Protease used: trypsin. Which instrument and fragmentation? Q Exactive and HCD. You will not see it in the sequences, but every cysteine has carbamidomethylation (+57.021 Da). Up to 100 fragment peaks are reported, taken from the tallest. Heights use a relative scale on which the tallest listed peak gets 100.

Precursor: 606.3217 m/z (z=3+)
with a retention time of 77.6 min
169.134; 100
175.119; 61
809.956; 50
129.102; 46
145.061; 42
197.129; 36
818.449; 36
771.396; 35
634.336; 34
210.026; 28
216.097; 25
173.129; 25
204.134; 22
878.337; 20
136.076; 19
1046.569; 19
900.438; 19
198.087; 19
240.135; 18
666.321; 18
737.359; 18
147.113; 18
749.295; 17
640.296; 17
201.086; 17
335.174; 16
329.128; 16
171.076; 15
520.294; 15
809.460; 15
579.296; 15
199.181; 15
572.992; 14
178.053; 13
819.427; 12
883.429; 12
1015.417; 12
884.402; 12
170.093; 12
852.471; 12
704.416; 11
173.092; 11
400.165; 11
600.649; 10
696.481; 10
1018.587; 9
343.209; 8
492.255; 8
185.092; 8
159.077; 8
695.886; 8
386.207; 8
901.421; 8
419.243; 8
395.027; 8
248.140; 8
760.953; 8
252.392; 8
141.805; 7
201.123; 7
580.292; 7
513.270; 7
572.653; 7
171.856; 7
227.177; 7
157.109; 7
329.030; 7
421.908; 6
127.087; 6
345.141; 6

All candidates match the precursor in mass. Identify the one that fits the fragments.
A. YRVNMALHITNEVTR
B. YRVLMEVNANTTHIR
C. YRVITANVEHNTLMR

C.

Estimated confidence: 99%
Explained peaks: imm(Y) (136.076), y1-H2O (157.109), y1 (175.119), y6^2 (386.207), b3 (419.243), y4 (520.294), prec-NH3^3 (600.649), y5 (634.336), b6 (704.416), y6 (771.396), b7 (818.449), y7 (900.438), b9 (1046.569)